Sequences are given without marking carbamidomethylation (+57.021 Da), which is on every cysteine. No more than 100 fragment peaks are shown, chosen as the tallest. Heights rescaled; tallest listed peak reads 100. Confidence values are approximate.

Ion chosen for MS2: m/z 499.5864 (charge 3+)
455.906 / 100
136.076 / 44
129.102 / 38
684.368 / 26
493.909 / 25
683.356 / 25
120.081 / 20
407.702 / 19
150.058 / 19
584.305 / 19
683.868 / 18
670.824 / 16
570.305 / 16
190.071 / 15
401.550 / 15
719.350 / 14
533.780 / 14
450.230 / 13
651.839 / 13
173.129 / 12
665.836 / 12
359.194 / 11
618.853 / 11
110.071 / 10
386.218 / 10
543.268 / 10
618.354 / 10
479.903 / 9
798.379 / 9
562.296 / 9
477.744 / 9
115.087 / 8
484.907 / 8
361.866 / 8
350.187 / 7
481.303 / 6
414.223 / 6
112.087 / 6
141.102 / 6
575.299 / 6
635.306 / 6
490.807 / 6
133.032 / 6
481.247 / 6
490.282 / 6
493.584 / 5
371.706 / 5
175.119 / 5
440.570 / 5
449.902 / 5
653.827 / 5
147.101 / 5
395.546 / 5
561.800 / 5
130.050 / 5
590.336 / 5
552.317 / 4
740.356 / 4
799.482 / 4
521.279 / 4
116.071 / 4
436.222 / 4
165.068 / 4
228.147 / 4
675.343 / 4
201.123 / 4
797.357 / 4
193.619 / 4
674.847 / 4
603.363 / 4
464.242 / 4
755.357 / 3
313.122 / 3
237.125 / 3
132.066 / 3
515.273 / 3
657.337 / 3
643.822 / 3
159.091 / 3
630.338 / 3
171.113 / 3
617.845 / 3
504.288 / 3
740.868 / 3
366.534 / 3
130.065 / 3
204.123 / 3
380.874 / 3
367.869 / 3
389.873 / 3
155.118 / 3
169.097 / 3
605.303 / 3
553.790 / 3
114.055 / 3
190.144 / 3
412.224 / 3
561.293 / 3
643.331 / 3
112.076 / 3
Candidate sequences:
#1 RAWERDLRTYM | firm
Precursor mass error: +1.3 ppm
Explained intensity: 31%
Species: Homo sapiens
Assigned peaks: 112.087 imm. R-NH3 | 136.076 imm. Y | 150.058 y1 | 159.091 imm. W | 228.147 b2 | 313.122 y2 | 350.187 b5^2 | 407.702 b6^2 | 414.223 b3 | 464.242 b7^2 | 477.744 y7^2 | 493.584 parent-H2O^3 | 493.909 parent-NH3^3 | 515.273 a4 | 533.780 b8-NH3^2 | 543.268 b4 | 584.305 b9-NH3^2 | 635.306 y9^2 | 665.836 b10-NH3^2 | 670.824 y10^2 | 683.356 y5 | 798.379 y6

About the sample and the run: The sample is from Homo sapiens. Sample details: strain: BT245; material: cells; genotype: H3K27M knockout (mutant H3F3A allele disrupted); health: diffuse midline glioma, H3K27-altered; treatment: untreated; medium: tumour stem medium; extract: HLA class I immunoprecipitation (W6/32). These are peptides measured without any protease digest. The instrument in this experiment was Orbitrap Exploris 480; ions were fragmented by HCD.